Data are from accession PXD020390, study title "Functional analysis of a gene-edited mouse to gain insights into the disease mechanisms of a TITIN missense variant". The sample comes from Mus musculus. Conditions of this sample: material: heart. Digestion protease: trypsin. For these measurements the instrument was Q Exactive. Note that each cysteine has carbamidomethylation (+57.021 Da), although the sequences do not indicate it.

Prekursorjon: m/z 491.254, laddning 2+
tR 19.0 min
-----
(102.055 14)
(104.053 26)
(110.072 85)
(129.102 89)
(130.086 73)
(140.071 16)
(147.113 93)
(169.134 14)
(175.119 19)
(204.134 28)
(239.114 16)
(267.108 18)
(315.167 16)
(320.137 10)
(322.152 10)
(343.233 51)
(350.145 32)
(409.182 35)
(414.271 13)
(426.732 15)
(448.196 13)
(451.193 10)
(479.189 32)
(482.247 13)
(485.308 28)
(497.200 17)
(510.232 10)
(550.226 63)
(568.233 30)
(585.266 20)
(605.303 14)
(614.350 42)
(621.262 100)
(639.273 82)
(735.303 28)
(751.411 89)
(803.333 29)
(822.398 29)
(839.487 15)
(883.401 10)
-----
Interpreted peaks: 102.055: a1, 110.072: imm H, 129.102: y1-H2O, 130.086: y1-NH3, 147.113: y1, 239.114: int(TH), 267.108: int(HE), 320.137: b6²⁺, 343.233: y3, 350.145: b3-H2O, 409.182: int(HEAA), 414.271: y4, 426.732: y8²⁺, 479.189: b4-H2O, 482.247: prec-H2O²⁺, 485.308: y5, 497.200: b4, 550.226: b5-H2O, 568.233: b5, 614.350: y6, 621.262: b6-H2O, 639.273: b6, 751.411: y7
Interpretation: ETHEAAPVK (almost certain)
Calculated monoisotopic mass: 980.4927 Da | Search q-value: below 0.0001 | From protein: Hexokinase-2 (Hk2, O08528) | Position in protein: 502-510 | Organism: Mus musculus